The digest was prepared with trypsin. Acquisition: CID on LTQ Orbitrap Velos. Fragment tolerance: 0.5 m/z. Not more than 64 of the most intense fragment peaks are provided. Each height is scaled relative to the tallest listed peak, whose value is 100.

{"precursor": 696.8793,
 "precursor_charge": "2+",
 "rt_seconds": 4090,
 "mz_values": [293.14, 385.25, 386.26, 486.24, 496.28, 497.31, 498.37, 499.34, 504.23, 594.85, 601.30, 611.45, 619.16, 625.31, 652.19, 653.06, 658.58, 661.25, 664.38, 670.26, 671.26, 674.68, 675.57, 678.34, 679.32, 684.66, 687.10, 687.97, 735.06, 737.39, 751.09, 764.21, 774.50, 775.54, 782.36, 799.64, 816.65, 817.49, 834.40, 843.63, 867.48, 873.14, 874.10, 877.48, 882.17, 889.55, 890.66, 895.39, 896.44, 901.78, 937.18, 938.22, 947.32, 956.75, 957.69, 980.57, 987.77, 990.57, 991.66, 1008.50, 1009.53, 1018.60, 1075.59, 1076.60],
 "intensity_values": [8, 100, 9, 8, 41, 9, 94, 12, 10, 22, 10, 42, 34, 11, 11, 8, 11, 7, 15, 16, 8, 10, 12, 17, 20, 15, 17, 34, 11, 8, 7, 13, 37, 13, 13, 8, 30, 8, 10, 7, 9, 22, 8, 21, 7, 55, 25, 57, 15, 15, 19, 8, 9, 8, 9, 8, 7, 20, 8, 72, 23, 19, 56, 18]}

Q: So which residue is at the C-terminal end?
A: Residue: arginine (R).

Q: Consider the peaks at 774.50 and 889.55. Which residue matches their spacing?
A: Difference 115.05, in line with aspartate (D) (residue mass 115.03).

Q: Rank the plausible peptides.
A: FGLGEDYILPIR
P(correct): 99%

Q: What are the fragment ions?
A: 385.25 -> y3, 386.26 -> y3 13C, 486.24 -> b5-H2O, 498.37 -> y4, 499.34 -> y4 13C, 504.23 -> b5, 594.85 -> y10++, 601.30 -> b6-H2O, 611.45 -> y5, 619.16 -> b6, 687.97 -> p-H2O++, 774.50 -> y6, 775.54 -> y6 13C, 782.36 -> b7, 867.48 -> a8, 877.48 -> b8-H2O, 889.55 -> y7, 890.66 -> y7 13C, 895.39 -> b8, 896.44 -> b8 13C, 990.57 -> b9-H2O, 991.66 -> b9-H2O 13C, 1008.50 -> b9, 1009.53 -> b9 13C, 1018.60 -> y8, 1075.59 -> y9, 1076.60 -> y9 13C

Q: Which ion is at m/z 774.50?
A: That's y6 at m/z 774.50, in other words the last 6 residues (YILPIR), charge 1+.

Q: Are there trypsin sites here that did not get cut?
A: No missed cleavages.

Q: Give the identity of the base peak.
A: What appears at m/z 385.25 is y3, namely the last 3 residues (PIR), charge 1+.